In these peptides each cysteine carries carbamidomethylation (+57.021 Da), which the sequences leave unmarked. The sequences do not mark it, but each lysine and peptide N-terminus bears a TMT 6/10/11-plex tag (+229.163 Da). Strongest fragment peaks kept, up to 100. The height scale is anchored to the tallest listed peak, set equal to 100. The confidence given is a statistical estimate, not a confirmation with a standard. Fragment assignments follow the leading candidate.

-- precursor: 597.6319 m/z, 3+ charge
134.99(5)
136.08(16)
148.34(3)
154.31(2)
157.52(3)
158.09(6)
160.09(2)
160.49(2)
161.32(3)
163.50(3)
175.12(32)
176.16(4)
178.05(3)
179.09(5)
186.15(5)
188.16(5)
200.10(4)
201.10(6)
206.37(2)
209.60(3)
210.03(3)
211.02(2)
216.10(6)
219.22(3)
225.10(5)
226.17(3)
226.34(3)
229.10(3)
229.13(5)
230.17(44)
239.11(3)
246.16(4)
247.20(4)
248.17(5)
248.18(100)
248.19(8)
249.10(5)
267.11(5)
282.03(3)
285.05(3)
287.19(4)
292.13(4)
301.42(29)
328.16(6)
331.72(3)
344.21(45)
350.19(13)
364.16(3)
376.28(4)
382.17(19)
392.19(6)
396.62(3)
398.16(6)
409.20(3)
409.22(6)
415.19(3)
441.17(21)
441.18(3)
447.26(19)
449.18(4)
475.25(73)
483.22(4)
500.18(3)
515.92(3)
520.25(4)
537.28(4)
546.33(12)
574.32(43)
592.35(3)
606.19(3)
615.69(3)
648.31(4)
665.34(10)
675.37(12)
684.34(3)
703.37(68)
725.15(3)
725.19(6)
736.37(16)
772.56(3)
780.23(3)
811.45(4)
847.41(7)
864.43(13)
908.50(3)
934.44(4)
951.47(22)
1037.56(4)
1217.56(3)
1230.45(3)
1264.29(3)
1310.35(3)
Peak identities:
| m/z | ion |
|---|---|
| 175.12 | y(1) |
| 246.16 | y(2) |
| 409.22 | y(3) |
| 537.28 | y(4) |
| 665.34 | y(5) |
| 736.37 | y(6) |
| 864.43 | y(7) |
| 951.47 | y(8) |
| 1217.56 | y(10) |
| 344.21 | b(1) |
| 475.25 | b(2) |
| 574.32 | b(3) |
| 703.37 | b(4) |
| 158.09 | y(1)-NH3 |
| 229.13 | y(2)-NH3 |
| 392.19 | y(3)-NH3 |
| 520.25 | y(4)-NH3 |
| 648.31 | y(5)-NH3 |
| 847.41 | y(7)-NH3 |
| 934.44 | y(8)-NH3 |
| 447.26 | a(2) |
| 546.33 | a(3) |
| 675.37 | a(4) |
| 200.10 | internal QA |
| 216.10 | internal SQ |
| 225.10 | internal HS |
| 239.11 | internal EH-CO |
| 249.10 | internal EH-H2O |
| 267.11 | internal EH |
| 292.13 | internal QY |
| 328.16 | internal QAQ |
| 415.19 | internal SQAQ |
| 136.08 | imm(Y) |
| 230.17 | tag ion |
Matches:
1. NMVEHSQAQQYAR [very strong, 99%]
Chemical formula: C72[13C]4H120N23[15N]O24S
Theoretical neutral mass: 1789.8733 Da
Cleavages seen: 12 of 12
Measured neutral mass: 1789.874 Da

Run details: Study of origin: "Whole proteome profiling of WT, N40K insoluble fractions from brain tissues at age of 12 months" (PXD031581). Organism: Mus musculus. Sample conditions: run type: fraction series; material: hippocampus; time: 12 months of age; extract: RIPA-insoluble fraction (8 M urea, 2% SDS); tmt mix: wild type and N40K transgenic; fraction: 34. Digest: trypsin. Recorded with HCD fragmentation (instrument: Q Exactive HF).